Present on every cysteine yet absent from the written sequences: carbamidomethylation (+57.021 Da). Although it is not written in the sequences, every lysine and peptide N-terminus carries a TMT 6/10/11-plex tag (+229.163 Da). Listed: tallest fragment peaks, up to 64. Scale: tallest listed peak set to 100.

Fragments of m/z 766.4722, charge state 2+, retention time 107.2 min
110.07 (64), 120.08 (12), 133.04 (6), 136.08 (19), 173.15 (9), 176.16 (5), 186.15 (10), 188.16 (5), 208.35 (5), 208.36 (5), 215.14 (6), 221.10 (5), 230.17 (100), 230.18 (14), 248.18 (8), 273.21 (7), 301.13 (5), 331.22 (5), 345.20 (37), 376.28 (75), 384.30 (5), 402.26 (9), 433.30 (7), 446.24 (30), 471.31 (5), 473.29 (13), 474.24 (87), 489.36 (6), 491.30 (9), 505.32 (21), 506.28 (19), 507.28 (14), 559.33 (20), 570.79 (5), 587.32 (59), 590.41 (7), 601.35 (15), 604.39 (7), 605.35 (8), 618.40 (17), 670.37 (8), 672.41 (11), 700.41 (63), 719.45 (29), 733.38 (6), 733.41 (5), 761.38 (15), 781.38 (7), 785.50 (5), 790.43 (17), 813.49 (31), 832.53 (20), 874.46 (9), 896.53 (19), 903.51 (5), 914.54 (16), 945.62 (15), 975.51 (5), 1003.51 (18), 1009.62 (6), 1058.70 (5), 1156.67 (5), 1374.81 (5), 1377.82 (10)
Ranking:
1. DEILLTLEK (secure)
Mods: only the fixed ones
Molecular formula: C64[13C]8H124N12[15N]2O21
Calculated mass: 1530.9275 Da
Precursor mass error: +1.6 ppm
Backbone bonds with an ion: 8 of 8
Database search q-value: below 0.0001
Organism: Homo sapiens
Neutral mass: 1530.930 Da
Stretches of unproven order: none
Peak identities:
110.07 64 ?
120.08 12 ?
133.04 6 ?
136.08 19 ?
173.15 9 ?
176.16 5 ?
186.15 10 ?
188.16 5 ?
208.35 5 ?
208.36 5 ?
215.14 6 int LT
221.10 5 ?
230.17 100 tag ion
230.18 14 ?
248.18 8 ?
273.21 7 ?
301.13 5 ?
331.22 5 ?
345.20 37 b1
376.28 75 y1
384.30 5 ?
402.26 9 ?
433.30 7 ?
446.24 30 a2
471.31 5 ?
473.29 13 ?
474.24 87 b2
489.36 6 ?
491.30 9 ?
505.32 21 y2
506.28 19 ?
507.28 14 ?
559.33 20 a3
570.79 5 ?
587.32 59 b3
590.41 7 ?
601.35 15 ?
604.39 7 ?
605.35 8 ?
618.40 17 y3
670.37 8 ?
672.41 11 a4
700.41 63 b4
719.45 29 y4
733.38 6 ?
733.41 5 ?
761.38 15 ?
781.38 7 ?
785.50 5 a5
790.43 17 ?
813.49 31 b5
832.53 20 y5
874.46 9 ?
896.53 19 b6-H2O
903.51 5 ?
914.54 16 b6
945.62 15 y6
975.51 5 ?
1003.51 18 ?
1009.62 6 b7-H2O
1058.70 5 y7
1156.67 5 b8
1374.81 5 ?
1377.82 10 ?

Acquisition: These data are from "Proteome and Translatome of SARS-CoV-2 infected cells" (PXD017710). Biological source: Homo sapiens. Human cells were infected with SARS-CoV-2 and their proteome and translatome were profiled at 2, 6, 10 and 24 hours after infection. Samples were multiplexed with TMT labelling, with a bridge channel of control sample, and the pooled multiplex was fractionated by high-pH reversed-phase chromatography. Sample conditions: run type: fraction series; material: cells; fraction: 4. Enzyme: trypsin. The fragmentation method was HCD, and the measurements were made on Q Exactive HF.